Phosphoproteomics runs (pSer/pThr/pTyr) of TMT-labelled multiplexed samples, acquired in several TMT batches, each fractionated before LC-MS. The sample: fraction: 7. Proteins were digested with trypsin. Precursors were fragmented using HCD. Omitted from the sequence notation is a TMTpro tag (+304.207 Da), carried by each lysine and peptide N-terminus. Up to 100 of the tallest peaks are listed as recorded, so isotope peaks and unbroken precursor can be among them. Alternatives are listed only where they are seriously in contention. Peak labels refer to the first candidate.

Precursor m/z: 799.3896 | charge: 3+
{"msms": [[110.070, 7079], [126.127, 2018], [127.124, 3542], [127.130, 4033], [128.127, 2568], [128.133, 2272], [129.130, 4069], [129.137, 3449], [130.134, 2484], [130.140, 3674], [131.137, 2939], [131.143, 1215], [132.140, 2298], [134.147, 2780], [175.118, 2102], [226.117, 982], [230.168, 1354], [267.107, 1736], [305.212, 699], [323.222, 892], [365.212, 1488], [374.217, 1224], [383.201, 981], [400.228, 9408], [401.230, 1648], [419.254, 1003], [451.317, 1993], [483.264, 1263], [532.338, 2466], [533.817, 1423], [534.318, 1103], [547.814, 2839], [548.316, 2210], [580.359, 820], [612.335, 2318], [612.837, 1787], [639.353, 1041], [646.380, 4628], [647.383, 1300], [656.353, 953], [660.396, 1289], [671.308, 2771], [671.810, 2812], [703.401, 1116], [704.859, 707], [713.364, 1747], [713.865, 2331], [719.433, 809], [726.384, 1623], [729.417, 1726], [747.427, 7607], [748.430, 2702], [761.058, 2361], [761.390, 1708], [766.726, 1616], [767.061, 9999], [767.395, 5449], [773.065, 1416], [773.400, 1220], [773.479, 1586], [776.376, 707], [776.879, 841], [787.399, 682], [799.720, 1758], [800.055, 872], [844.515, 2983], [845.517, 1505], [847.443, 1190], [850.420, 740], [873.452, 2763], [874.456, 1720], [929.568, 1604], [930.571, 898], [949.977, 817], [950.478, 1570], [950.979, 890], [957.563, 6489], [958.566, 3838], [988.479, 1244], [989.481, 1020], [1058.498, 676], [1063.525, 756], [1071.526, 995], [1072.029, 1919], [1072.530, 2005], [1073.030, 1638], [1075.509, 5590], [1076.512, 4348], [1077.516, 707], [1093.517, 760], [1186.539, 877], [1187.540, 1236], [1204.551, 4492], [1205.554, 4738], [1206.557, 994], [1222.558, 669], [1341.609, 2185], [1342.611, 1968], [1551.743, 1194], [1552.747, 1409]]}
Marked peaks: 175.12: y1; 400.23: y3; 419.25: b2; 532.34: b3; 646.38: b4; 747.43: b5; 957.56: b7; 547.81: b8^2; 612.34: b9^2; 713.36: b11^2; 383.20: y3-NH3; 483.26: y4-H3PO4; 639.35: y6-H3PO4; 726.38: y7-H3PO4; 873.45: y8-H3PO4; 988.48: y9-H3PO4; 1075.51: y10-H3PO4; 1204.55: y11-H3PO4; 1341.61: y12-H3PO4; 671.31: y12-H3PO4^2; 1551.74: y14-H3PO4; 776.38: y14-H3PO4^2; 729.42: b5-H2O; 949.98: b16-H3PO4^2; 719.43: a5; 929.57: a7; 766.73: precursor-H3PO4^3; 226.12: internal-PQ; 267.11: internal-HE; 110.07: Imm-H; 305.21: cleaved tag; 126.13: tag reporter; 127.12: tag reporter; 127.13: tag reporter; 128.13: tag reporter; 128.13: tag reporter; 129.13: tag reporter; 129.14: tag reporter; 130.13: tag reporter; 130.14: tag reporter; 131.14: tag reporter; 131.14: tag reporter; 132.14: tag reporter; 134.15: tag reporter; 401.23: y3 M+1; 548.32: b8^2 M+1; 612.84: b9^2 M+1; 647.38: b4 M+1; 671.81: y12-H3PO4^2 M+1; 713.87: b11^2 M+1; 748.43: b5 M+1; 776.88: y14-H3PO4^2 M+1; 874.46: y8-H3PO4 M+1; 930.57: a7 M+1; 950.48: b16-H3PO4^2 M+1; 950.98: b16-H3PO4^2 M+2; 958.57: b7 M+1; 989.48: y9-H3PO4 M+1; 1076.51: y10-H3PO4 M+1; 1077.52: y10-H3PO4 M+2; 1205.55: y11-H3PO4 M+1; 1206.56: y11-H3PO4 M+2; 1342.61: y12-H3PO4 M+1; 1552.75: y14-H3PO4 M+1
Rank 1: GGLNTPLHESDFSGVT(ph)PQR [almost certain, 99%]
Theoretical neutral mass: 2395.1494 Da | Intensity explained: 73% | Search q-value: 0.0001 | Order not shown by the fragments: G1-G2, P6-L7, S10-D11, F12-T16, P17-Q18